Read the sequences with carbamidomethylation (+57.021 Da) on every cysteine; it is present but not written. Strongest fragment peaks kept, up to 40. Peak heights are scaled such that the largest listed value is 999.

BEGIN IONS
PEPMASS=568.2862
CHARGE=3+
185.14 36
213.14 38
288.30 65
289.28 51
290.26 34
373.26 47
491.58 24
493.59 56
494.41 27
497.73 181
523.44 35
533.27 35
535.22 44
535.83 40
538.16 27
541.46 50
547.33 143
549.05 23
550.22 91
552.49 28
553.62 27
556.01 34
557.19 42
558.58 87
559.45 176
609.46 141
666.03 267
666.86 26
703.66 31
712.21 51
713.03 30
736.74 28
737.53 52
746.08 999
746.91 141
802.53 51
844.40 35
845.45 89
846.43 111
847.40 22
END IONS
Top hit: VLCLATCVGHVNMTK
ID confidence: firm, 99%
Lower-ranked matches: none in contention
Molecular formula: C71H123N21O21S3
Monoisotopic mass: 1701.8365 Da
Precursor error: +0.2 ppm
Neutral mass: 1701.837 Da
Peak assignments: a2 at 185.14, b2 at 213.14, b3 at 373.26, y13³⁺ at 497.73, y9²⁺ at 523.44, b10-H2O²⁺ at 547.33, b5 at 557.19, y11²⁺ at 609.46, y12²⁺ at 666.03, y13²⁺ at 746.08, y14²⁺ at 802.53

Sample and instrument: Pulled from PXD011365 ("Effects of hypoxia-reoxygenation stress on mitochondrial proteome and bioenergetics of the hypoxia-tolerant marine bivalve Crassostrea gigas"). The biological source of the sample is Magallana gigas. The sample: material: gill mitochondria; extract: phosphoprotein-enriched mitochondrial proteins. Protease used: trypsin. Fragment masses are of low resolution, good to about 0.5 m/z.